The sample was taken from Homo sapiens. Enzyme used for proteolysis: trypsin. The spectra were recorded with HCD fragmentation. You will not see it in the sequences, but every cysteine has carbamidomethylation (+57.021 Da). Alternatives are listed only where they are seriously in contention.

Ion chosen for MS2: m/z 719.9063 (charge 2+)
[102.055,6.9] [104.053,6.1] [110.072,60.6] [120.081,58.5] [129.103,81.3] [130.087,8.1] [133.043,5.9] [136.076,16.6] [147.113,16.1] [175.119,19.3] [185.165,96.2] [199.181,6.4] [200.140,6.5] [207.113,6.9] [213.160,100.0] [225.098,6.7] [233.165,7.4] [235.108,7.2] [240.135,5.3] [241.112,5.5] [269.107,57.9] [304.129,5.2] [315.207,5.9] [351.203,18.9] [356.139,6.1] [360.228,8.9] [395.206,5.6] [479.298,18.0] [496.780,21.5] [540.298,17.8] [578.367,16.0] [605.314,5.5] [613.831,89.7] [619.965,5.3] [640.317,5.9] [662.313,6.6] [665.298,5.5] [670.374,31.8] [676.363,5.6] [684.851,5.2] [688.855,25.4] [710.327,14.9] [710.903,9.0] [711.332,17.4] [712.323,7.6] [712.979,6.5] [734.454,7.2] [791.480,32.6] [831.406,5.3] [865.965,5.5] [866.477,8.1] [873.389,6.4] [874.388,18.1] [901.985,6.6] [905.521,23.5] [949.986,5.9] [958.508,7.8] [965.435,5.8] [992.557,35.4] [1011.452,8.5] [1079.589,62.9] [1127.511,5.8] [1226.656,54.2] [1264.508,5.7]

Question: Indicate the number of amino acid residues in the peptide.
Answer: 14 residues long.

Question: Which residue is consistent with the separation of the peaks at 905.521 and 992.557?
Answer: gap=87.036; residue=serine (S); residue mass=87.032

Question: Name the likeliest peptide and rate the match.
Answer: {"VLFSSNGGVVKGFK": "99%"}

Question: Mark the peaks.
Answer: 147.11: y1, 351.20: y3, 479.30: y4, 578.37: y5, 734.45: y7, 791.48: y8, 905.52: y9, 992.56: y10, 496.78: y10^2, 1079.59: y11, 540.30: y11^2, 1226.66: y12, 613.83: y12^2, 670.37: y13^2, 213.16: b2, 360.23: b3, 129.10: y1-H2O, 130.09: y1-NH3, 605.31: y12-NH3^2, 185.17: a2, 710.90: prec-H2O^2, 207.11: internal FS-CO, 235.11: internal FS, 120.08: F immonium